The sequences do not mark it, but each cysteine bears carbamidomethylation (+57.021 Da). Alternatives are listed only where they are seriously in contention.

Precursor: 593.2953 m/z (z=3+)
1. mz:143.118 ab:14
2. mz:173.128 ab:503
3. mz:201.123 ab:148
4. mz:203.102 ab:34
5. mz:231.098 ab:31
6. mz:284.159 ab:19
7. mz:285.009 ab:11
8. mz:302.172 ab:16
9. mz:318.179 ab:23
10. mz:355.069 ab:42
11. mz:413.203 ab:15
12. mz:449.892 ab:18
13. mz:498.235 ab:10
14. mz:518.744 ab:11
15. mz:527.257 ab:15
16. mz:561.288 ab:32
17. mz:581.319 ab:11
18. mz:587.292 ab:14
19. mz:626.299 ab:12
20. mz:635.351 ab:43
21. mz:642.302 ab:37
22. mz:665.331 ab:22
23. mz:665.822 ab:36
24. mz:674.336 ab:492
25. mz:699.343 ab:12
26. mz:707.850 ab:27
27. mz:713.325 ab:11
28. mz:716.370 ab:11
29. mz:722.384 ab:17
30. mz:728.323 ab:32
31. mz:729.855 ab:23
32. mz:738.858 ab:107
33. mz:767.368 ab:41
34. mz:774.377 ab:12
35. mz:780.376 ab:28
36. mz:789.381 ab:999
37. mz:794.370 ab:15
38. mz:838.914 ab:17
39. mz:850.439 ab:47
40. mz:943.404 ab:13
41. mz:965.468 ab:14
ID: TVTEPERDGASPSRIY
Certainty: high
Modifications: none; Molecular formula: C75H120N22O28; Precursor mass error: -0.1 ppm; Intensity explained: 88%; Bonds covered: 9 of 15
Peak identities: 635.351 (y5), 318.179 (y5++), 722.384 (y6), 850.439 (y8), 965.468 (y9), 561.288 (y10++), 674.336 (y12++), 738.858 (y13++), 789.381 (y14++), 838.914 (y15++), 201.123 (b2), 302.172 (b3), 665.331 (y12-H2O++), 665.822 (y12-NH3++), 729.855 (y13-H2O++), 780.376 (y14-H2O++), 284.159 (b3-H2O), 413.203 (b4-H2O), 173.128 (a2), 587.292 (parent-H2O+++), 203.102 (internal-TE-CO), 231.098 (internal-TE)

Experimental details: The proteins had been digested by chymotrypsin. Spectra were recorded on Q Exactive using HCD fragmentation.